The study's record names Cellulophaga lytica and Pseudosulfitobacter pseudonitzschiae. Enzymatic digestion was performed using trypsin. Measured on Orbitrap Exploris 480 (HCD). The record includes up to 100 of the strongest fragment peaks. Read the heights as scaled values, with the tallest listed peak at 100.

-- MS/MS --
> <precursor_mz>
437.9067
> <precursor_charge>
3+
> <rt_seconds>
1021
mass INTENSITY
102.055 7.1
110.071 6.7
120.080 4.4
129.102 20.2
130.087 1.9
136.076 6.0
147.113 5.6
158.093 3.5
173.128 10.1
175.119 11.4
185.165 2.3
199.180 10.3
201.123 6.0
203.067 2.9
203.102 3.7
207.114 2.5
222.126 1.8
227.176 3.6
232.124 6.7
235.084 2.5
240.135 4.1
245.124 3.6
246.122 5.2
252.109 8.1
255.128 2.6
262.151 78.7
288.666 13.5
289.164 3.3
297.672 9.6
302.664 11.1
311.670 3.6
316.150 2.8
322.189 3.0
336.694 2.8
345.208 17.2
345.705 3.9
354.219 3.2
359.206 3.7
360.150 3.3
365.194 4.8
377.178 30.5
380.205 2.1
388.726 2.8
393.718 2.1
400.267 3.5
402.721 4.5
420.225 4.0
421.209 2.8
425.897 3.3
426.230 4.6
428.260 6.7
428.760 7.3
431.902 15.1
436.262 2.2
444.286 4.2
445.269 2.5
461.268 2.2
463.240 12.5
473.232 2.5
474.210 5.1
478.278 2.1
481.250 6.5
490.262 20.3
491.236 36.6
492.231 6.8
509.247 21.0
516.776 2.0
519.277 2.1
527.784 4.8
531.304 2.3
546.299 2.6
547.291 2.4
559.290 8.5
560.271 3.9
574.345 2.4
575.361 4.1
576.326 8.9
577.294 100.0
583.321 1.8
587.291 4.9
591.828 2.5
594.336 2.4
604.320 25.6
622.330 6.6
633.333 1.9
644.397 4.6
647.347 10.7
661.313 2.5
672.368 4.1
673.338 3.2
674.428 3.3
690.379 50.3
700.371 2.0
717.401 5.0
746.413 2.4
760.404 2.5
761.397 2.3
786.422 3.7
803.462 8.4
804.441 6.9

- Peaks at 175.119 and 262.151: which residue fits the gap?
  Gap 87.032: serine (S), residue mass 87.032.

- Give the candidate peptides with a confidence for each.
  EKNHLLSLDSR - confident

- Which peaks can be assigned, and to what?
  175.12 = y1, 262.15 = y2, 377.18 = y3, 490.26 = y4, 577.29 = y5, 690.38 = y6, 803.46 = y7, 527.78 = y9++, 591.83 = y10++, 509.25 = b4, 255.13 = b4++, 622.33 = b5, 311.67 = b5++, 158.09 = y1-NH3, 245.12 = y2-NH3, 360.15 = y3-NH3, 473.23 = y4-NH3, 560.27 = y5-NH3, 672.37 = y6-H2O, 393.72 = y7-NH3++, 519.28 = y9-NH3++, 583.32 = y10-NH3++, 240.14 = b2-H2O, 491.24 = b4-H2O, 246.12 = b4-H2O++, 604.32 = b5-H2O, 302.66 = b5-H2O++, 717.40 = b6-H2O, 359.21 = b6-H2O++, 804.44 = b7-H2O, 402.72 = b7-H2O++, 516.78 = b9-H2O++, 102.06 = a1, 481.25 = a4, 594.34 = a5, 431.90 = prec-H2O+++, 173.13 = int(LS-CO), 199.18 = int(LL-CO), 201.12 = int(LS), 203.07 = int(DS), 227.18 = int(LL), 252.11 = int(NH), 316.15 = int(SLD), 365.19 = int(NHL), 380.21 = int(KNH), 478.28 = int(NHLL), 110.07 = Imm-H

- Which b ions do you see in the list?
  b4 and b5.